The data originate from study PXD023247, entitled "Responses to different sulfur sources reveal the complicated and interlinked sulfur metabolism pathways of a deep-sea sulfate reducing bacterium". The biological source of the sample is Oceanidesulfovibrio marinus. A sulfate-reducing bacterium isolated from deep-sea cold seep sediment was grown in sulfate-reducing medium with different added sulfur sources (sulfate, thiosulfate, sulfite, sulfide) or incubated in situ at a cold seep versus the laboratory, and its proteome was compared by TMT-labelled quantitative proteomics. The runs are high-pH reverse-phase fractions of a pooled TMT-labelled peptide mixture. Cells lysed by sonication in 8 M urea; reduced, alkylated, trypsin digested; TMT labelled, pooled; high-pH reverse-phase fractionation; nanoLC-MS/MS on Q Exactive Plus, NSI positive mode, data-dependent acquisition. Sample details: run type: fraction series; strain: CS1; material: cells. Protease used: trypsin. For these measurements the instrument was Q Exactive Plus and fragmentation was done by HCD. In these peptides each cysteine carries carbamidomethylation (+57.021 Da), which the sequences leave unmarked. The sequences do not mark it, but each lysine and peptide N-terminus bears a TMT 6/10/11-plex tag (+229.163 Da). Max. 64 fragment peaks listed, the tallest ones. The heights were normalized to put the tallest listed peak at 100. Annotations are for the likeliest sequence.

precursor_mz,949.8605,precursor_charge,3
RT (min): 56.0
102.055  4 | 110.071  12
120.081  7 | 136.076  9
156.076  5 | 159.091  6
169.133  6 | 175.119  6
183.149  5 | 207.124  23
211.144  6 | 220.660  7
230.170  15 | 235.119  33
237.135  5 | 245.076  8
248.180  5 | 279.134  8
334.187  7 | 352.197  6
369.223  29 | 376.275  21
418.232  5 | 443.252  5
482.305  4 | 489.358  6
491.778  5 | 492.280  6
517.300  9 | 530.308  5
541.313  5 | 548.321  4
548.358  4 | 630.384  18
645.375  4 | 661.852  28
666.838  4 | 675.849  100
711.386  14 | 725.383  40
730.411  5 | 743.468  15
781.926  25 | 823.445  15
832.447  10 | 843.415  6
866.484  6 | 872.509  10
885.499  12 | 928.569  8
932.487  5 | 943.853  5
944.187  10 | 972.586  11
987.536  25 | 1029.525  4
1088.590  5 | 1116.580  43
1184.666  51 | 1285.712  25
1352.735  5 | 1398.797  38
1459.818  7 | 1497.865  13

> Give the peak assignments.
175.119: y1
369.223: y3
482.305: y4
645.375: y5
972.586: y8
1184.666: y10
1285.712: y11
1398.797: y12
1497.865: y13
866.484: y15^2+
418.232: b2
517.300: b3
630.384: b4
743.468: b5
872.509: b6
987.536: b7
1116.580: b8
675.849: b10^2+
725.383: b11^2+
781.926: b12^2+
832.447: b13^2+
352.197: y3-NH3
666.838: b10-H2O^2+
823.445: b13-H2O^2+
1088.590: a8
943.853: prec-H2O^3+
944.187: prec-NH3^3+
183.149: internal IP-CO
207.124: internal PH-CO
211.144: internal IP
235.119: internal PH
237.135: internal HV
245.076: internal ED
334.187: internal PHV
443.252: internal DTLL
548.321: internal PHVLT
102.055: Imm-E
110.071: Imm-H
136.076: Imm-Y
230.170: tag ion

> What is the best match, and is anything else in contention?
GMVLIEDEPHVLTPDTLLYIPPR (confidence 99%)

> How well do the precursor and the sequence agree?
Calculated m/z 949.8558 implies an error of +5.0 ppm.

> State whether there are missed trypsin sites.
No missed cleavages.

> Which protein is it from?
Cupin domain-containing protein (DQK91_10375, A0A6P1ZFU3), residues 67 to 89.

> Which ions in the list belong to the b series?
b2, b3, b4, b5, b6, b7, b8, b10, b11, b12 and b13.